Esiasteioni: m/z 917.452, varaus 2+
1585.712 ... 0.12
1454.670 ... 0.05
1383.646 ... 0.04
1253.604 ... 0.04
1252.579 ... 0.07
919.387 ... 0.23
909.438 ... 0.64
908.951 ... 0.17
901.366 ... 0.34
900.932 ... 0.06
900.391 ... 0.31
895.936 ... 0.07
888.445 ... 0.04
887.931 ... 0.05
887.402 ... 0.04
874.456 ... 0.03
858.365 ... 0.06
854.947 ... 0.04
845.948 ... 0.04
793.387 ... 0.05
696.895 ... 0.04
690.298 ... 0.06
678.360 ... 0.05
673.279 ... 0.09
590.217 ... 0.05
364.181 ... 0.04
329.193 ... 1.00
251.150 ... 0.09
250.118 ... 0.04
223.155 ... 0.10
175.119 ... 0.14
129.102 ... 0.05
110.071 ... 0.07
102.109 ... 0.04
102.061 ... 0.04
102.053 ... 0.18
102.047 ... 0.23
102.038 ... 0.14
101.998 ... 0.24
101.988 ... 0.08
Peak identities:
ion	m/z
y1 +R	175.119
y6	678.360
b10	1253.604
a2	250.118
p-17^2+	908.951
Rank 1: NYTSYKERNPVGSYR (prob. 0.60)

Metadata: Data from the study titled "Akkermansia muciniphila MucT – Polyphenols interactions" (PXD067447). The biological material was derived from Akkermansia muciniphila ATCC BAA-835. Experimental condition: strain: MucT (ATCC BAA-835); material: cells; medium: basal medium; treatment: vehicle control; time: 21 h. Cleavage enzyme: trypsin. How were the spectra acquired? On Orbitrap Exploris 480, using HCD.